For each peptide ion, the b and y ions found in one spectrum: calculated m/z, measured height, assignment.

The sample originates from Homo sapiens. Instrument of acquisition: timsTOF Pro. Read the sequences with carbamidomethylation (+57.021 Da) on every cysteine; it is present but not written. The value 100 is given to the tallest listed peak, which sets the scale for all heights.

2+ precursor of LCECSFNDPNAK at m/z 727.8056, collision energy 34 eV
332.193; 100 (y3)
429.246; 99 (y4)
544.273; 67 (y5)
658.315; 61 (y6)
805.384; 77 (y7)
892.416; 80 (y8)
1026.366; 48 (b8)
1052.447; 55 (y9)
1181.489; 12 (y10)
1237.461; 55 (b10)

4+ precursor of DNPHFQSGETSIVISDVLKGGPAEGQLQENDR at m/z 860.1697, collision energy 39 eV
404.189; 14 (y3)
464.189; 49 (b4)
506.710; 100 (b9^2)
533.231; 52 (y4)
557.233; 40 (b10^2)
600.749; 55 (b11^2)
611.257; 72 (b5)
657.292; 51 (b12^2)
661.290; 43 (y5)
685.818; 36 (y13^2)
706.826; 55 (b13^2)
739.316; 20 (b6)
749.866; 40 (y14^2)
774.374; 31 (y6)
902.433; 34 (y7)
913.456; 37 (y17^2)
956.972; 34 (y18^2)
959.454; 42 (y8)
1013.514; 36 (y19^2)
1063.032; 58 (b20^2)
1063.048; 22 (y20^2)
1113.460; 31 (b10)
1200.492; 24 (b11)
1313.576; 29 (b12)
1313.608; 16 (y12)
1370.630; 31 (y13)
1412.644; 28 (b13)

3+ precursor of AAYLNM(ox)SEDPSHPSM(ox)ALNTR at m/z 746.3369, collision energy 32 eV
306.145; 41 (b3)
419.229; 42 (b4)
574.331; 47 (y5)
613.801; 100 (y11^2)
779.352; 49 (y14^2)
808.398; 36 (y7)
852.869; 53 (y15^2)
909.891; 76 (y16^2)
1042.510; 53 (y9)

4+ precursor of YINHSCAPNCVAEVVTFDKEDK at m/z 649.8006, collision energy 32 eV
262.140; 29 (y2)
277.155; 42 (b2)
388.163; 20 (b6^2)
391.182; 62 (y3)
391.190; 42 (y6^2)
423.682; 64 (b7^2)
441.714; 61 (y7^2)
472.208; 39 (b8^2)
491.248; 54 (y8^2)
519.277; 100 (y4)
528.257; 35 (b4)
529.230; 52 (b9^2)
605.304; 40 (y10^2)
609.245; 58 (b10^2)
615.289; 16 (b5)
634.304; 13 (y5)
640.822; 48 (y11^2)
690.356; 28 (y12^2)
770.372; 54 (y13^2)
775.319; 26 (b6)
781.373; 46 (y6)
827.393; 46 (y14^2)
846.356; 45 (b7)
875.919; 40 (y15^2)
882.420; 66 (y7)
943.409; 21 (b8)
981.489; 58 (y8)
1039.459; 20 (b18^2)
1057.452; 23 (b9)
1080.557; 27 (y9)
1209.600; 9 (y10)
1280.637; 34 (y11)

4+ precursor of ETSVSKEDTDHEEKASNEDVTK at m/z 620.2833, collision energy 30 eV
347.229; 87 (y3)
560.778; 56 (y10^2)
591.298; 46 (y5)
693.828; 71 (y12^2)
705.341; 100 (y6)
792.373; 53 (y7)
801.866; 60 (y14^2)
859.379; 62 (y15^2)
863.411; 66 (y8)
977.442; 74 (b9)
991.505; 58 (y9)
1031.464; 46 (y18^2)
1066.448; 51 (b19^2)
1120.548; 38 (y10)

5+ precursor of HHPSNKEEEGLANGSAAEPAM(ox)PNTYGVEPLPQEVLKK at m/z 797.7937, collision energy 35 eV
275.125; 30 (b2)
388.292; 8 (y3)
421.261; 37 (y7^2)
480.220; 18 (b8^2)
487.360; 25 (y4)
526.329; 79 (y9^2)
544.741; 30 (b9^2)
573.252; 31 (b10^2)
573.253; 33 (b5)
590.850; 31 (y10^2)
616.403; 43 (y5)
629.794; 67 (b11^2)
665.313; 30 (b12^2)
668.895; 38 (y12^2)
722.334; 41 (b13^2)
744.461; 24 (y6)
750.427; 37 (y13^2)
750.845; 37 (b14^2)
794.361; 36 (b15^2)
800.951; 56 (y14^2)
829.880; 34 (b16^2)
830.390; 100 (b7)
841.514; 70 (y7)
857.972; 19 (y15^2)
865.398; 39 (b17^2)
906.499; 66 (y16^2)
929.919; 84 (b18^2)
954.598; 5 (y8)
959.433; 25 (b8)
980.016; 29 (y17^2)
1013.964; 19 (b20^2)
1051.651; 40 (y9)
1064.061; 35 (y19^2)
1087.482; 43 (b21^2)
1088.476; 19 (b9)
1128.583; 17 (y20^2)
1145.497; 20 (b10)
1164.101; 20 (y21^2)
1180.694; 9 (y10)
1199.620; 28 (y22^2)
1467.652; 28 (b28^2)
1499.847; 13 (y13)

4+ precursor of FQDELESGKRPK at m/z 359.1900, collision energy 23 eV
276.134; 82 (b2)
336.711; 89 (y6^2)
391.161; 67 (b3)
400.267; 57 (y3)
520.204; 93 (b4)
528.362; 49 (y4)
585.383; 41 (y5)
672.415; 35 (y6)
801.458; 100 (y7)

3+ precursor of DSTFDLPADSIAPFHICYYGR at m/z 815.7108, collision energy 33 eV
203.066; 37 (b2)
304.114; 54 (b3)
395.204; 17 (y3)
451.182; 41 (b4)
558.258; 20 (y8^2)
558.267; 21 (y4)
566.209; 62 (b5)
606.785; 44 (y9^2)
642.303; 68 (y10^2)
679.293; 50 (b6)
698.845; 38 (y11^2)
718.298; 25 (y5)
742.361; 51 (y12^2)
799.875; 37 (y13^2)
831.382; 28 (y6)
835.393; 29 (y14^2)
883.920; 100 (y15^2)
940.462; 56 (y16^2)
944.433; 18 (b17^2)
968.441; 10 (y7)
997.975; 33 (y17^2)
1071.509; 58 (y18^2)
1122.033; 5 (y19^2)
1212.562; 25 (y9)
1283.599; 18 (y10)
1483.715; 36 (y12)

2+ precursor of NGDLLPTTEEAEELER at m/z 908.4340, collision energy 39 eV
287.099; 58 (b3)
304.162; 20 (y2)
400.183; 42 (b4)
513.267; 100 (b5)
675.331; 29 (y5)
746.368; 35 (y6)
1303.601; 87 (y11)

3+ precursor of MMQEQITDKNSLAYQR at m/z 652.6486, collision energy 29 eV
466.241; 63 (y3)
537.278; 86 (y4)
650.362; 67 (y5)
745.853; 76 (b13^2)
761.332; 25 (b6)
851.437; 82 (y7)
912.949; 100 (y15^2)

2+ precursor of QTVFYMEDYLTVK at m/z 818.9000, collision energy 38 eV
329.182; 94 (b3)
460.313; 69 (y4)
476.250; 46 (b4)
623.376; 100 (y5)
639.314; 67 (b5)
738.403; 59 (y6)
770.354; 65 (b6)
867.446; 53 (y7)
899.397; 20 (b7)
998.486; 27 (y8)
1161.550; 77 (y9)
1308.618; 19 (y10)